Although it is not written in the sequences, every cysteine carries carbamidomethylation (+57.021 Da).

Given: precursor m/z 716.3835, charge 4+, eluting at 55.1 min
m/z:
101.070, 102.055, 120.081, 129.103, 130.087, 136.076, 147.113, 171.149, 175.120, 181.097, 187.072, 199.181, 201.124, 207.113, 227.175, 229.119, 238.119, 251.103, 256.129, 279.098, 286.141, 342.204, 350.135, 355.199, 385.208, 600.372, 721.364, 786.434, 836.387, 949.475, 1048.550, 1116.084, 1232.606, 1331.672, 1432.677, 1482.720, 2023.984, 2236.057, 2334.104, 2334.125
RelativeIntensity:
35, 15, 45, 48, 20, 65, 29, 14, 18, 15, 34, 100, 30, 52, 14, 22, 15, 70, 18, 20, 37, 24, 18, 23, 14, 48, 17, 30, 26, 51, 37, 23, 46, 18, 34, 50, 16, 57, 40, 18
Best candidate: LIDYQPDADHNRVVVEVIGEPSAVVK
Probability: 0.60
Competing matches: none of these - 0.40
Measured neutral mass: 2861.505 Da
Peak assignments: 101.070 [Imm-Q], 102.055 [Imm-E], 129.103 [y1-H2O], 130.087 [y1-NH3], 136.076 [Imm-Y], 147.113 [y1], 199.181 [a2], 227.175 [b2], 238.119 [PSA-H2O internal], 256.129 [PSA internal], 342.204 [b3], 355.199 [PSAV internal], 385.208 [y8-NH3++], 600.372 [y6], 786.434 [y8]
Probably mixed in: GEVVVIDENFGVR (2+, m/z 716.88): 175.120 [y1], 187.072 [b2], 286.141 [b3], 721.364 [y6], 836.387 [y7], 949.475 [y8]

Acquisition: The digest was prepared with trypsin. Instrument for these spectra: Q Exactive.